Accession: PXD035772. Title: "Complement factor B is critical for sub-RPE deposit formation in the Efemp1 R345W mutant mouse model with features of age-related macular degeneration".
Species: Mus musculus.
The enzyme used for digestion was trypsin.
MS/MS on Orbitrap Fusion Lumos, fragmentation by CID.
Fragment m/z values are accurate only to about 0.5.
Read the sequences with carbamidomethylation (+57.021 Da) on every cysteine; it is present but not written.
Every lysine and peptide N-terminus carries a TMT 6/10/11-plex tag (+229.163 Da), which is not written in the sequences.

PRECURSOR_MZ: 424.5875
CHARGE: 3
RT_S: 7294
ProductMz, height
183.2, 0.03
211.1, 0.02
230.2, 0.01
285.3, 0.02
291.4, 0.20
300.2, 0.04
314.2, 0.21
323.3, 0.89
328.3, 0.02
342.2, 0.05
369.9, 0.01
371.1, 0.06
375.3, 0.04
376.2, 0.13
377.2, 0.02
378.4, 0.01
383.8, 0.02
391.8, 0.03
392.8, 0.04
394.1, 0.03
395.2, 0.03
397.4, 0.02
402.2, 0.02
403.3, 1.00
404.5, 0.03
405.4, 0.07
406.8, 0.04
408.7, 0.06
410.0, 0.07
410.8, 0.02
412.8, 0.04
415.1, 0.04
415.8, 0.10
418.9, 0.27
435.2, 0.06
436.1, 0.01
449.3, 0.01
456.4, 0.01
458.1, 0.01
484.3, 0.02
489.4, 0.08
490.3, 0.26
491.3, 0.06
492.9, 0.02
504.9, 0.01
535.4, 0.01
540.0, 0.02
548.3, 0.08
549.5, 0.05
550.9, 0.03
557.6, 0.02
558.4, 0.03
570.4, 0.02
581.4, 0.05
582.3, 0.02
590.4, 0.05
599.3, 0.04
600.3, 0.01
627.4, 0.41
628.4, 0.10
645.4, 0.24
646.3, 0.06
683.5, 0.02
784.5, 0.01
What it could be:
1. FIHPLM[Oxidation]IR - 95%
Mods: oxidation on M6 | Elemental formula: C57[13C]4H99N14[15N]O12S | Calculated mass: 1270.7423 Da | Cleavages seen: 5 of 7 | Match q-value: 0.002 | Source protein: Nardilysin (Nrdc, Q8BHG1) | Location: 305-312 | Protein's organism: Mus musculus | Peptide ends: one end was not made by the enzyme | Order not fixed by the main ion series: F1-I2, I7-R8
Interpreted peaks: 435.2 (y3) | 548.3 (y4) | 645.4 (y5) | 323.3 (y5(2+)) | 391.8 (y6(2+)) | 490.3 (b2) | 627.4 (b3) | 314.2 (b3(2+)) | 492.9 (b6(2+)) | 599.3 (a3) | 418.9 (precursor-H2O(3+)) | 436.1 (y3 13C) | 491.3 (b2 13C) | 628.4 (b3 13C) | 646.3 (y5 13C)